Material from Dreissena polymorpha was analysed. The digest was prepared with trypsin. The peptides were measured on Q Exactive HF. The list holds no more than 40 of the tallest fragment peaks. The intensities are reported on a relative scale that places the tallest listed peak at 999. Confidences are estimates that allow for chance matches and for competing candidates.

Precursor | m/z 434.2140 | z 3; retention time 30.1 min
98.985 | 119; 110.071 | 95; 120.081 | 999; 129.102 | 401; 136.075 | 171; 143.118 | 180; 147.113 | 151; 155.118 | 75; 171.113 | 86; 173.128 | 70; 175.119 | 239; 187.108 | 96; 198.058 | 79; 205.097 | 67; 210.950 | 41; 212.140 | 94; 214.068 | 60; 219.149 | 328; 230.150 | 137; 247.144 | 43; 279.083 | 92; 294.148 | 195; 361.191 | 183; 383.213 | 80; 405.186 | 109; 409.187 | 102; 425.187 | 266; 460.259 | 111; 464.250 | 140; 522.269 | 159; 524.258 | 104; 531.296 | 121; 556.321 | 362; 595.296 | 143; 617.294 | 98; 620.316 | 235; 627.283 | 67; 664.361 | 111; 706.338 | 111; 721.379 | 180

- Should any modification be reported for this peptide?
  Yes, it bears oxidation on M10.

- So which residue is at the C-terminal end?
  K, that is, lysine.

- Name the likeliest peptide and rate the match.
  {"KFEETAAVMM[Oxidation]K": "95%"}

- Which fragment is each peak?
  120.081 -> imm F, 129.102 -> y1-H2O, 147.113 -> y1, 230.150 -> y2-CH4SO, 294.148 -> y2, 361.191 -> y3-CH4SO, 425.187 -> y3, 460.259 -> y4-CH4SO, 524.258 -> y4, 531.296 -> y5-CH4SO, 595.296 -> y5, 617.294 -> b5-H2O, 706.338 -> b6

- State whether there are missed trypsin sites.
  Yes, 1: after K1.

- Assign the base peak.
  Ion: imm F. m/z: 120.081. Corresponds to the immonium ion of phenylalanine.